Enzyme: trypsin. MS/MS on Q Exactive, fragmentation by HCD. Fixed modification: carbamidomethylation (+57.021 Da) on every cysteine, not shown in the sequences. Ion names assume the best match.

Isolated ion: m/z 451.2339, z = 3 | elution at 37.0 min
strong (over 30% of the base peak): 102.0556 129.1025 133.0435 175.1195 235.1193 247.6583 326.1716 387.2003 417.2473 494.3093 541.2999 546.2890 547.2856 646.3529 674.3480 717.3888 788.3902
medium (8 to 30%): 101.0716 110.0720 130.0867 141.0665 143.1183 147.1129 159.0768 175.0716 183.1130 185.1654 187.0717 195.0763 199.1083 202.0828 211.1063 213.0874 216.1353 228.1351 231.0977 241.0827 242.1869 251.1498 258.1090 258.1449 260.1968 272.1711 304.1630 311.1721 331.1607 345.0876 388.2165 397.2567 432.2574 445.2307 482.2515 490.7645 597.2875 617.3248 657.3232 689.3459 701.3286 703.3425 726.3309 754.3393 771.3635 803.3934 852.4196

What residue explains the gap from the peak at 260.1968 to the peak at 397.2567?
The residue mass of histidine (H) is 137.0589, which matches the gap of 137.0599.

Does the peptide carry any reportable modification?
No reportable modification.

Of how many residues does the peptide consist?
11 residues in total.

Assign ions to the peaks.
| m/z | ion |
|---|---|
| 102.0556 | a1 |
| 110.0720 | imm(H) |
| 129.1025 | y1-H2O |
| 130.0867 | y1-NH3 |
| 147.1129 | y1 |
| 231.0977 | a2 |
| 241.0827 | b2-H2O |
| 242.1869 | y2-H2O |
| 247.6583 | y4 2+ |
| 260.1968 | y2 |
| 397.2567 | y3 |
| 445.2307 | precursor-H2O 3+ |
| 490.7645 | y8 2+ |
| 494.3093 | y4 |
| 597.2875 | b5-H2O |
| 726.3309 | b6-H2O |
| 852.4196 | y7 |

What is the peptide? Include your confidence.
EEIKDENPHLK (very strong)
Probably mixed in: ADAVDSAVR (2+, m/z 452.23): y1 175.1195, b2 187.0717, b3 258.1090, y4 432.2574, y5 547.2856, y6 646.3529, y7 717.3888